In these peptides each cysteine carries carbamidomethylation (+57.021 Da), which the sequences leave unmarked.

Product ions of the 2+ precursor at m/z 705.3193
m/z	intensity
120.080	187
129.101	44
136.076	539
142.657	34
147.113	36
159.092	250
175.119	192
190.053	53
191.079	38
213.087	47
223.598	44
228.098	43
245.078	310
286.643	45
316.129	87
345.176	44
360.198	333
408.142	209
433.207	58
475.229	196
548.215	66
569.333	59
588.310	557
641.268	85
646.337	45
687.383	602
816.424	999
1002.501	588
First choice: EDYWEVLDANR (0.99)
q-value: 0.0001
Protein: Thymidylate kinase (LOC113492125, A0A7E5VAC6)
Species: Trichoplusia ni
Residues the ladder does not order: E1-D2, A9-N10
Interpreted peaks: 136.076 is Imm-Y | 159.092 is Imm-W | 175.119 is y1 | 245.078 is b2 | 316.129 is internal WE | 360.198 is y3 | 408.142 is b3 | 475.229 is y4 | 588.310 is y5 | 687.383 is y6 | 816.424 is y7 | 1002.501 is y8

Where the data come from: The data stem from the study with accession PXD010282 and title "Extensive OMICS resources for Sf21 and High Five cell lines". Species in the dataset: Spodoptera frugiperda and Trichoplusia ni. Sample conditions: strain: High Five; material: cells; extract: tryptic peptides, high pH reversed-phase prefractionated; method: MaxQuant Andromeda peak list, HCD FTMS. Proteolysis: trypsin. Fragment m/z values are singly charged equivalents where a charge could be assigned, and as recorded otherwise.